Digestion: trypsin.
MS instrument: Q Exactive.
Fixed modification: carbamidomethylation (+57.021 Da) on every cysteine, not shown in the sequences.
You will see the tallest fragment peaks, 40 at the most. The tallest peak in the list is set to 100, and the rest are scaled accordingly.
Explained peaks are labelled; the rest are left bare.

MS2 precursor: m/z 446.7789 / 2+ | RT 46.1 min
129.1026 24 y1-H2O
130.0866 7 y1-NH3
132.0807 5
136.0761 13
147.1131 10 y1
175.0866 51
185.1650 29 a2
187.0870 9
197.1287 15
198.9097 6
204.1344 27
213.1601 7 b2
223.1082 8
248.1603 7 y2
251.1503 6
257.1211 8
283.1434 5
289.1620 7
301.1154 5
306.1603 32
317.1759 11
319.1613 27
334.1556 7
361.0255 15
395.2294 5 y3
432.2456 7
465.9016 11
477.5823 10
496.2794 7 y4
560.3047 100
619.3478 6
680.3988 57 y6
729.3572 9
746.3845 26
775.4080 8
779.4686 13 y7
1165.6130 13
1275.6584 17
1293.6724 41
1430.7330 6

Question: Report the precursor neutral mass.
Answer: Mass (neutral) 891.543 Da, computed as (m/z − 1.00728) × 2.

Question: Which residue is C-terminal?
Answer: K = lysine.

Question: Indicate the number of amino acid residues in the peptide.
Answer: A total of 8 residues.

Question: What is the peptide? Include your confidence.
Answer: IVALTFTK
Conf.: near certain, 99%
Other contenders: -
Probable co-eluting peptide: FWGAIDGK (2+, m/z 447.23): 204.1344 = y2, 319.1613 = y3, 334.1556 = b2, 432.2456 = y4, 560.3047 = y6, 746.3845 = y7